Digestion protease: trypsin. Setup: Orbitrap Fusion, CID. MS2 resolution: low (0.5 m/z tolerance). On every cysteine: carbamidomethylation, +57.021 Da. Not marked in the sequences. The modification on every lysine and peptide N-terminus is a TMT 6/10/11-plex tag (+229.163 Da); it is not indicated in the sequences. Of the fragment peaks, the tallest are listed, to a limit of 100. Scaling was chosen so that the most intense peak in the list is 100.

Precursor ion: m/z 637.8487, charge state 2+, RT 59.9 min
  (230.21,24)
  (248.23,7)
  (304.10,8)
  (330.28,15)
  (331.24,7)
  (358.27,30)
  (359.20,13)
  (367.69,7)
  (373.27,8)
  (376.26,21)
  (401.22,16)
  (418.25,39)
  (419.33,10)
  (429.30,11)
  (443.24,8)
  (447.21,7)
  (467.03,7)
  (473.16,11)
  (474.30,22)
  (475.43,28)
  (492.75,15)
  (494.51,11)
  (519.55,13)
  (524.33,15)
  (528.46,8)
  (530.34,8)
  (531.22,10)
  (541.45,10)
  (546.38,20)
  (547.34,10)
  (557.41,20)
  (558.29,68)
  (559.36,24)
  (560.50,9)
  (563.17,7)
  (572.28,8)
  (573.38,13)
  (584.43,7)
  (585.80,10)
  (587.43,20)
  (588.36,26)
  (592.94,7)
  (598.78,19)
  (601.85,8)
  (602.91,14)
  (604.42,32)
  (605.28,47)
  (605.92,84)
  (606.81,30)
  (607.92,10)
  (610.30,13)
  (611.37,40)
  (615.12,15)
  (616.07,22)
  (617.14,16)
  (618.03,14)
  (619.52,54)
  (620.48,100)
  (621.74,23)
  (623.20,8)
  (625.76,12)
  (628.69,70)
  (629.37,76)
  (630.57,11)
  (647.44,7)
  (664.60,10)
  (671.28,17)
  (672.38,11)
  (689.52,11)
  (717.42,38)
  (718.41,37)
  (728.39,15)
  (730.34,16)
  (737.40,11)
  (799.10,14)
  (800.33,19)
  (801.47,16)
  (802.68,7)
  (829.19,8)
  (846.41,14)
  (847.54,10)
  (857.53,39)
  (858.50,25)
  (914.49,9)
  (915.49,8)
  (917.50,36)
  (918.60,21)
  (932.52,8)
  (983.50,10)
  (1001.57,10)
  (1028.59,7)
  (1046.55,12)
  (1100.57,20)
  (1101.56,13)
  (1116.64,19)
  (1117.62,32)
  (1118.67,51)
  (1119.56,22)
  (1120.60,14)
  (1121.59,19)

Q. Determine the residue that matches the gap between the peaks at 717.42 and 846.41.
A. The two peaks differ by 128.99; this matches glutamate (E), residue mass 129.04.

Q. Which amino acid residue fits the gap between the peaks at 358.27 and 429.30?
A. The separation is 71.03, consistent with alanine (A) at residue mass 71.04.

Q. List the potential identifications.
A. QAEIGEGSVR
Posterior probability: 0.99
Competing matches: -

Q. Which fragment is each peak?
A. 330.28 (a1), 358.27 (b1), 401.22 (a2 or y4-NH3), 418.25 (y4), 419.33 (y4 M+1), 429.30 (b2), 530.34 (a3), 547.34 (y5), 558.29 (b3), 559.36 (b3 M+1), 604.42 (y6), 628.69 (parent-H2O^2), 671.28 (b4), 717.42 (y7), 728.39 (b5), 846.41 (y8), 857.53 (b6), 858.50 (b6 M+1), 914.49 (b7), 917.50 (y9), 918.60 (y9 M+1), 983.50 (b8-H2O), 1001.57 (b8), 1100.57 (b9), 1101.56 (b9 M+1)

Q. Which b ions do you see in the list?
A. b1, b2, b3, b4, b5, b6, b7, b8 and b9.

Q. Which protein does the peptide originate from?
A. MAP kinase-activating death domain protein (MADD, Q8WXG6), residues 755 to 764.